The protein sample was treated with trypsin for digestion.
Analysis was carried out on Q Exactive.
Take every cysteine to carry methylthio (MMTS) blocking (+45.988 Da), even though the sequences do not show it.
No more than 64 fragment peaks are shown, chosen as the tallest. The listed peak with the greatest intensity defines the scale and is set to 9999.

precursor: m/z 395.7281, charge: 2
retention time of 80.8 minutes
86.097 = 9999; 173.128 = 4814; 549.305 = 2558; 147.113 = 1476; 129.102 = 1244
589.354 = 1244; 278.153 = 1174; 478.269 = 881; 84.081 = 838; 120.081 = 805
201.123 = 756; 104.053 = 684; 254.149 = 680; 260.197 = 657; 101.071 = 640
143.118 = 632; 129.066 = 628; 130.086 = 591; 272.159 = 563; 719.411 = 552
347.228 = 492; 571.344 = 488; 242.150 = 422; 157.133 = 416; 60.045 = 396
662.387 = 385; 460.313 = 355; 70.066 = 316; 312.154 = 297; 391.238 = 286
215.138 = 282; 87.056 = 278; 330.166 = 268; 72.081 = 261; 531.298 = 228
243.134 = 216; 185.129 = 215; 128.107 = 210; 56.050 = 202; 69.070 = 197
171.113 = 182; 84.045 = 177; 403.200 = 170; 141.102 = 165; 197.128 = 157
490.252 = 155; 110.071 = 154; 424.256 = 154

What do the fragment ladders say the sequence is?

Precursor (2+) at m/z 395.7281: neutral mass 789.442 Da.

y series, read from the C-terminus, beginning at water plus a proton (19.018):
y1 147.113: +128.095 = K
y2 278.153: +131.040 = M
y3 391.238: +113.085 = L/I
y4 478.269: +87.031 = S
y5 549.305: +71.036 = A
y6 662.387: +113.082 = L/I
y7 719.411: +57.024 = G
The whole peptide (MH+) lies 71.04 above the last y ion, matching A

b series, N-terminal residue first, counted from a proton (1.007):
b? 129.066: +128.059 = a gap that could be Q, or A + G
b? 242.150: +113.084 = L/I

The matched sequence, AGIASLMK, has a theoretical mass of 789.442 Da. These steps cannot tell L from I.

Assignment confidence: 99%
Fragment assignments: Imm-S (60.045), Imm-K-NH3 (84.081), Imm-L/I (86.097), a2 (101.071), Imm-M (104.053), b2 (129.066), y1-H2O (129.102), y1-NH3 (130.086), internal GI-CO (143.118), y1 (147.113), internal IA-CO (157.133), internal GI (171.113), internal SL-CO (173.128), internal IA (185.129), internal SL (201.123), b3 (242.150), internal IAS-H2O (254.149), internal IAS (272.159), y2 (278.153), y3 (391.238), internal ASLM (403.200), y4 (478.269), y5-H2O (531.298), y5 (549.305), y6 (662.387), y7 (719.411)